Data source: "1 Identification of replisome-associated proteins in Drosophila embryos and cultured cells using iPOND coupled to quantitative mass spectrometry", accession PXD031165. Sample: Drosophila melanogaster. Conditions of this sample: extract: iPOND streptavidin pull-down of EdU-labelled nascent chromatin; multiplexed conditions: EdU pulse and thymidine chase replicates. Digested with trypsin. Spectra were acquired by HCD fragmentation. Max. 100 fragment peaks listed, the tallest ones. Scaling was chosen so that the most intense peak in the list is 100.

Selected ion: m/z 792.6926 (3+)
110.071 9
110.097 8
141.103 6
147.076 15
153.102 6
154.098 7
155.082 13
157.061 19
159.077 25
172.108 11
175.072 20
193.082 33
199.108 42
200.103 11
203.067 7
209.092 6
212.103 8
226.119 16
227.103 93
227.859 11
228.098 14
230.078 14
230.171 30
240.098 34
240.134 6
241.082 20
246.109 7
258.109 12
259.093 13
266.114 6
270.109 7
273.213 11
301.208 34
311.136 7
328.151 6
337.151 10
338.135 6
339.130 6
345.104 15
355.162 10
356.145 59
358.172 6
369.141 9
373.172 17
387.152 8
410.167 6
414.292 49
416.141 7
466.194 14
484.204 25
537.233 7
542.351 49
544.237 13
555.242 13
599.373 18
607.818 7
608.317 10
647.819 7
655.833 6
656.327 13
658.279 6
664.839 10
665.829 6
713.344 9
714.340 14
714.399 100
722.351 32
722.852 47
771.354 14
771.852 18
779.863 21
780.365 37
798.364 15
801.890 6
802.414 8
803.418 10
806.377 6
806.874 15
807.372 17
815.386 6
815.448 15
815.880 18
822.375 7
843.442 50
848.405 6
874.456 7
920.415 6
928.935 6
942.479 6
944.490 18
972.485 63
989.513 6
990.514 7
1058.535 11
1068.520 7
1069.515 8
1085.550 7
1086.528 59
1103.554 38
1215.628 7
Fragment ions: {"y2": 193.082, "b9^2": 607.818, "b10^2": 664.839, "b11^2": 722.351, "b12^2": 779.863, "b13^2": 815.386, "y2-18": 175.072, "y3-18": 246.109, "b10-18^2": 655.833, "b10-17^2": 656.327, "b11-18^2": 713.344, "b12-17^2": 771.354, "b13-18^2": 806.377, "b13-17^2": 806.874, "tag ion": 230.171, "b9^2 M+1": 608.317, "b11^2 M+1": 722.852, "b12-17^2 M+1": 771.852, "b12^2 M+1": 780.365, "b13-17^2 M+1": 807.372}
Proposed peptides:
* ALQGDEENK[+229.1629]NDDAPEEQASS (confidence 80%)
* other (confidence 20%)
Observed mass: 2375.056 Da